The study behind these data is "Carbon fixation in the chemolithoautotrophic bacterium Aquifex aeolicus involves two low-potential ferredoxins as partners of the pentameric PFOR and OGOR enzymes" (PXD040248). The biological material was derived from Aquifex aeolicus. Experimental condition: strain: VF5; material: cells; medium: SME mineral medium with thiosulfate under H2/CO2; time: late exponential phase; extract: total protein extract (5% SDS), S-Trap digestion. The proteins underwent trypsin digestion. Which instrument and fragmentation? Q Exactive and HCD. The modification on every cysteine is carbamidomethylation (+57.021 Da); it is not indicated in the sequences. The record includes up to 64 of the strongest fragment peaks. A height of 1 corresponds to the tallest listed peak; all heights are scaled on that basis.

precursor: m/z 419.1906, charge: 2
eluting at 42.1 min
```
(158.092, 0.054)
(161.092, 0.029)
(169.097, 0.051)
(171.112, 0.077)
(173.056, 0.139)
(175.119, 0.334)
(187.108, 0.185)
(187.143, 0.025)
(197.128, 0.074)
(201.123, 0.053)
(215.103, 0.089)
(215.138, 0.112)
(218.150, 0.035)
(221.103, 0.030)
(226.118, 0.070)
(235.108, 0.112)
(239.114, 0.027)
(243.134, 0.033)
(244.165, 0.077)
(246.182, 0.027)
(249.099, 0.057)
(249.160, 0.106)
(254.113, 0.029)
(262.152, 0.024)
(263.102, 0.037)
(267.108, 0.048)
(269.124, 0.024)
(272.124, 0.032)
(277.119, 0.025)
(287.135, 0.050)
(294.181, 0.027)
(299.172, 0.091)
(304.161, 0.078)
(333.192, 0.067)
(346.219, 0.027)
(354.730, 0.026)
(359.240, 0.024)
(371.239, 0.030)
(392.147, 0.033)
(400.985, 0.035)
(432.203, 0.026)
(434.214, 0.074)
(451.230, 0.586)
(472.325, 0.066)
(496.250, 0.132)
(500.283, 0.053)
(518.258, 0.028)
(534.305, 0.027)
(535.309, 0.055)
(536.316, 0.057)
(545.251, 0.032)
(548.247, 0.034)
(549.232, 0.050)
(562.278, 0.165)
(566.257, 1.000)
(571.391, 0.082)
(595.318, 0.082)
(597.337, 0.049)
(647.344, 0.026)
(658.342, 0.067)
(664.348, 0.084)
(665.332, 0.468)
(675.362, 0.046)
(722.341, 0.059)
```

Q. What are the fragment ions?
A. y1-NH3 = 158.092 | b2 = 173.056 | y1 = 175.119 | internal-DV-CO = 187.108 | internal-DV = 215.103 | internal-DF-CO = 235.108 | b3-H2O = 254.113 | internal-DF = 263.102 | b3 = 272.124 | internal-FE = 277.119 | y2-NH3 = 287.135 | y2 = 304.161 | internal-DFE = 392.147 | y3 = 451.230 | y4-H2O = 548.247 | y4-NH3 = 549.232 | y4 = 566.257 | y5 = 665.332

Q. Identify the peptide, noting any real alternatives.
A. GDVDFER
P(correct): 99%
Runners-up: -

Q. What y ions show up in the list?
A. y1, y2, y3, y4 and y5.

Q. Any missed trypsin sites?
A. No.

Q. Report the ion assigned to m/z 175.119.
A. m/z 175.119: y1, the last residue (R), charge 1+.